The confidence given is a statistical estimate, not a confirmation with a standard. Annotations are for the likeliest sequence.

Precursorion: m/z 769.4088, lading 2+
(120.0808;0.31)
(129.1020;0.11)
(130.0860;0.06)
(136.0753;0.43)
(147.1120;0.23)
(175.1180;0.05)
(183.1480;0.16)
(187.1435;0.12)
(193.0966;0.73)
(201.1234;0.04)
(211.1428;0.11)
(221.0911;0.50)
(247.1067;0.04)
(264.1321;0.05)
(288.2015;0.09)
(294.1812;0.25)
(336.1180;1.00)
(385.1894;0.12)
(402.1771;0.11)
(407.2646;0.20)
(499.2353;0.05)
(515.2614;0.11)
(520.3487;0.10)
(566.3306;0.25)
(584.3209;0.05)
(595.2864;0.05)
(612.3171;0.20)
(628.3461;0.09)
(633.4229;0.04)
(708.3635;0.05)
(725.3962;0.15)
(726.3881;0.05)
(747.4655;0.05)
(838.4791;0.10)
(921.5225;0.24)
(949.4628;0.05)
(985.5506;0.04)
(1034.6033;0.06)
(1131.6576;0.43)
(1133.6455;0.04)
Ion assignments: 147.1120 [y1 +K], 294.1812 [y2 +F], 407.2646 [y3 +L], 520.3487 [y4 +I], 633.4229 [y5 +L], 747.4655 [y6 +N], 921.5225 [y7 +C(+71.04)], 1034.6033 [y8 +L], 1131.6576 [y9 +P], 566.3306 [y9^2], 221.0911 [b2 +GY], 336.1180 [b3 +D], 129.1020 [y1-H2O], 130.0860 [y1-NH3], 193.0966 [a2], 183.1480 [internal PL-CO], 211.1428 [internal PL], 385.1894 [internal PLC(+71.04)], 402.1771 [internal LC(+71.04)N], 499.2353 [internal PLC(+71.04)N], 515.2614 [internal LC(+71.04)NL], 612.3171 [internal PLC(+71.04)NL], 725.3962 [internal PLC(+71.04)NLI], 120.0808 [imm F], 136.0753 [imm Y]
Proposed peptide: GYDAPLC(+71.04)NLILFK
Estimated confidence: high, 90%
Alternative assignments: none in contention
PTMs: propionamide on C7
Monoisotopic mass: 1536.8010 Da
Share of listed intensity explained: 87%
Bonds covered: 11 of 12
Source protein: Long-chain-fatty-acid--CoA ligase 4 (Acsl4, Q9QUJ7)
Residues: 414-426
Neutral mass: 1536.803 Da
Order not fixed by the main ion series: G1-Y2

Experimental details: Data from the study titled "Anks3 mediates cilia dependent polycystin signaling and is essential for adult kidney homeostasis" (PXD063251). The sample originates from Mus musculus. Sample details: strain: Pkd1 flox/flox; Pax8rtTA; TetOCre; material: primary kidney cell culture; extract: anti-Anks3 immunoprecipitate, 75 kDa gel band. Protease used: trypsin. Analysis was carried out on Q Exactive Plus.